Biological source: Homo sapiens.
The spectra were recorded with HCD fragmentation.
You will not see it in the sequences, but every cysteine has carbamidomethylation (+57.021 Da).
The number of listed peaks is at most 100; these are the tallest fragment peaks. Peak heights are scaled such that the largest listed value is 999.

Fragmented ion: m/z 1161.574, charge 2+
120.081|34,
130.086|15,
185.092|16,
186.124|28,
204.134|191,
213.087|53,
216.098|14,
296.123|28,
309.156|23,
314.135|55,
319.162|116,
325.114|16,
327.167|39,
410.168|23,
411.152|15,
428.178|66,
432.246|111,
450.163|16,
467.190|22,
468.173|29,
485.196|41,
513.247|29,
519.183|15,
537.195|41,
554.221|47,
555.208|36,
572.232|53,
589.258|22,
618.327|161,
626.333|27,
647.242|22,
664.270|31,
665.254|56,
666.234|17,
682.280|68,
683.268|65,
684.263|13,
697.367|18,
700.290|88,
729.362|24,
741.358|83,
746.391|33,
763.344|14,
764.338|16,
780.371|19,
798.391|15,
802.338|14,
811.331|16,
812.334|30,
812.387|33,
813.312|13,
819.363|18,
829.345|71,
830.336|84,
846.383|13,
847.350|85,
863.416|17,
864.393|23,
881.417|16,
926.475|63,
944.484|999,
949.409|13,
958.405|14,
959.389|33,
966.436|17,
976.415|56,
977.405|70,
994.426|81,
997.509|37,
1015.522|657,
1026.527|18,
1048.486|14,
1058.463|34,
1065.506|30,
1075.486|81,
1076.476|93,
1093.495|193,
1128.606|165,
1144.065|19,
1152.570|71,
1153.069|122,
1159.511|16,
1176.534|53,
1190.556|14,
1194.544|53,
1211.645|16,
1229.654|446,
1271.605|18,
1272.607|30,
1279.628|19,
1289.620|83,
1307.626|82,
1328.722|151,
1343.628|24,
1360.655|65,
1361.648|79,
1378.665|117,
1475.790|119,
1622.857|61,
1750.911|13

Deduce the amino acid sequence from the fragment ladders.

The precursor ion at m/z 1161.574 carries charge 2+, so its neutral mass is 2321.133 Da.

From a start of water plus a proton (19.018), the y ions read from the C-terminal end:
y2 204.134: +185.116 = a gap consistent with G + K
y3 319.162: +115.028 = D
y4 432.246: +113.084 = L/I
y5 618.327: +186.081 = W
y6 746.391: +128.064 = Q
y8 944.484: +198.093 = a gap consistent with P + T
y9 1015.522: +71.038 = A
y10 1128.606: +113.084 = L/I
y11 1229.654: +101.048 = T
y12 1328.722: +99.068 = V
y13 1475.790: +147.068 = F
y14 1622.857: +147.067 = F
y15 1750.911: +128.054 = Q
Whole peptide (MH+) minus the last y ion: 571.23 = a stretch that the mass alone does not identify

From a start of one proton (1.007), the b ions read from the N-terminal end:
b2 213.087: +212.080 = a gap consistent with D + P
b3 314.135: +101.048 = T
b4 428.178: +114.043 = N
b5 485.196: +57.018 = G
b6 572.232: +87.036 = S
b7 700.290: +128.058 = Q
b9 994.426: +294.136 = tentatively F + F
b10 1093.495: +99.069 = V
b11 1194.544: +101.049 = T
b12 1307.626: +113.082 = L/I
b13 1378.665: +71.039 = A

Together the steps give (212.080 Da)TNGSQFFVTLA(198.093 Da)QWLD(185.116 Da), with each open stretch written as its mass. L stands for leucine or isoleucine, which have the same mass.

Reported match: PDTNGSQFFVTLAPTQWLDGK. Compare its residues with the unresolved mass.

The gap of 212.080 is PD, calculated 212.080.
The gap of 198.093 is PT, calculated 198.100.
The gap of 185.116 is GK, calculated 185.116.
Whole peptide: calculated 2321.133 Da, measured 2321.133.

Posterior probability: 0.99
Labelled peaks: imm. F = 120.081; y1-17 = 130.086; a2 = 185.092; y2-18 = 186.124; y2 = 204.134; b2 = 213.087; int TN = 216.098; b3-18 = 296.123; int PTQ-18 = 309.156; b3 = 314.135; y3 = 319.162; int PTQ = 327.167; b4-18 = 410.168; b4-17 = 411.152; b4 = 428.178; y4 = 432.246; b5-18 = 467.190; b5-17 = 468.173; b5 = 485.196; int PTQW = 513.247; b6-18 = 554.221; b6-17 = 555.208; b6 = 572.232; y5 = 618.327; int PTQWL = 626.333; b7-18 = 682.280; b7-17 = 683.268; b7 = 700.290; y6-17 = 729.362; int PTQWLD = 741.358; y6 = 746.391; b8-18 = 829.345; b8-17 = 830.336; y8-18 = 926.475; y8 = 944.484; a9 = 966.436; b9-18 = 976.415; b9-17 = 977.405; b9 = 994.426; y9-18 = 997.509; y9 = 1015.522; a10 = 1065.506; b10-18 = 1075.486; b10-17 = 1076.476; b10 = 1093.495; y10 = 1128.606; precursor-18^2+ = 1152.570; precursor-17^2+ = 1153.069; b11-18 = 1176.534; b11 = 1194.544; y11-18 = 1211.645; y11 = 1229.654; a12 = 1279.628; b12-18 = 1289.620; b12 = 1307.626; y12 = 1328.722; b13-18 = 1360.655; b13-17 = 1361.648; b13 = 1378.665; y13 = 1475.790; y14 = 1622.857; y15 = 1750.911